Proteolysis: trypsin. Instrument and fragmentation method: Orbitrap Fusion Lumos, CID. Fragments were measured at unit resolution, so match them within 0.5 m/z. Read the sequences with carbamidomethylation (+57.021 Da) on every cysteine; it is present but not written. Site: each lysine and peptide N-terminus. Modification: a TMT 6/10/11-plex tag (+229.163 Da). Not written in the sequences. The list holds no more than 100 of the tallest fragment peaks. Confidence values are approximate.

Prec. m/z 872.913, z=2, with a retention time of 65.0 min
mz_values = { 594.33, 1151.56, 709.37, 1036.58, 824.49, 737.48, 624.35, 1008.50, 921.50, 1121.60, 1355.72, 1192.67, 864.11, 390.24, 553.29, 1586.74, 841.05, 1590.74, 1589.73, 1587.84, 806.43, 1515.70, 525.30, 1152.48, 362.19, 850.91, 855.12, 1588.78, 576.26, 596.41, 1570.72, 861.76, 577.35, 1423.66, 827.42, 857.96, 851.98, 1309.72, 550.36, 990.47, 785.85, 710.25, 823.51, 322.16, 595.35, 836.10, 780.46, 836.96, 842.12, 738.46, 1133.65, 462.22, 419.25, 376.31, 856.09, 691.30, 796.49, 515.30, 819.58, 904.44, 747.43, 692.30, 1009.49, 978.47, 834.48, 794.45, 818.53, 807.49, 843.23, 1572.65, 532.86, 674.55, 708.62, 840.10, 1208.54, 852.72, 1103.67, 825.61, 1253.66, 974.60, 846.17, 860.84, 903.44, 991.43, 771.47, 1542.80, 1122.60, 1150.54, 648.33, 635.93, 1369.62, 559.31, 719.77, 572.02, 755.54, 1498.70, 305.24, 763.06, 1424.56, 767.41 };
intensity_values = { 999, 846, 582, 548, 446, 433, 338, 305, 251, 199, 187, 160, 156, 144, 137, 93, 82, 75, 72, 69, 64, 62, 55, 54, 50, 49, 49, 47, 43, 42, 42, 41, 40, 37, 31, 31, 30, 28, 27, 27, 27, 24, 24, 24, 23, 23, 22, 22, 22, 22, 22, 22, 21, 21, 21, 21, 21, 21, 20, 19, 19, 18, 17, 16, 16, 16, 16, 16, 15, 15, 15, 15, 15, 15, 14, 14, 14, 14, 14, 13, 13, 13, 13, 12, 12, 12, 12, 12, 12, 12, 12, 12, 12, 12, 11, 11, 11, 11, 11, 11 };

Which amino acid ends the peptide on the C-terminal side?
The residue is arginine (R).

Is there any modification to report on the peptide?
None.

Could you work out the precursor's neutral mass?
The neutral mass is 1743.811 Da, from (m/z − 1.00728) × 2.

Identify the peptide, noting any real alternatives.
CYALSPDDGTNFR
Est. probability: 99%

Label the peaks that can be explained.
y5	594.33
b8	1151.56
y6	709.37
b7	1036.58
b5 or y7	824.49
b4	737.48
b3	624.35
y9	1008.50
y8 or b6	921.50
y10	1121.60
y12	1355.72
y11	1192.67
p-18^2	864.11
b1	390.24
b2	553.29
a2	525.30
b8 isotope	1152.48
a1	362.19
y5-18	576.26
a3	596.41
b12	1570.72
b11	1423.66
b10	1309.72
y9-18	990.47
y6 isotope	710.25
y2	322.16
y5 isotope	595.35
b4 isotope	738.46
b8-18	1133.65
y3-17	419.25
y6-18	691.30
a5	796.49
y9 isotope	1009.49
y10 isotope	1122.60
b11 isotope	1424.56

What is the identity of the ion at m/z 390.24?
The ion at m/z 390.24 is b1, corresponding to the first residue (C), charge 1+.